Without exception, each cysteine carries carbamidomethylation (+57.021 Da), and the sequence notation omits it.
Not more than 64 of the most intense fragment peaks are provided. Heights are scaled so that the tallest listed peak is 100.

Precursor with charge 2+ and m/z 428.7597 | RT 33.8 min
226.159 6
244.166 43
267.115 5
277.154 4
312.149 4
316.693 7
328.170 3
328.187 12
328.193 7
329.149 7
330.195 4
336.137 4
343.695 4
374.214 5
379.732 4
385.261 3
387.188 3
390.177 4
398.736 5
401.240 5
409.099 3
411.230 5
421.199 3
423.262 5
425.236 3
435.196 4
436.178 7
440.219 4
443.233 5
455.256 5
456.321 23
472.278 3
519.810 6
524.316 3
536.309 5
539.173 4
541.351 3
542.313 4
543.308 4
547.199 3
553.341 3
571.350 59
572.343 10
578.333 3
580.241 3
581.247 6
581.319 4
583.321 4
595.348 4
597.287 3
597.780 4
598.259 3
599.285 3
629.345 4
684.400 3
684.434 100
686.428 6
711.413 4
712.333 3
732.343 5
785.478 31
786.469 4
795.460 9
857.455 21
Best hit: ATLDVIPK (99%)
Mods: none
Calculated monoisotopic mass: 855.5066 Da
Error: -2.0 ppm
Protein match: Uncharacterized protein (D1632_14965, A0A3M7LBG2)
Taxon: Chryseobacterium nematophagum
Order taken from the database: V5-I6, P7-K8
Interpreted peaks: 684.434 -> y6, 571.350 -> y5, 244.166 -> y2, 785.478 -> y7, 456.321 -> y4, 328.187 -> int LDV, 595.348 -> b6-H2O, 553.341 -> y5-H2O

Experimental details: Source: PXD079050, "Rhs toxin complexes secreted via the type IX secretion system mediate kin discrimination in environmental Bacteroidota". Derived from Chryseobacterium nematophagum. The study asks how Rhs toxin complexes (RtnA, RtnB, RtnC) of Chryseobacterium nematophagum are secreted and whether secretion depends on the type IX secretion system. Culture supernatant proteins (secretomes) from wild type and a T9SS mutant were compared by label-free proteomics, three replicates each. enzyme=trypsin. The experiment used timsTOF HT as its mass spectrometer.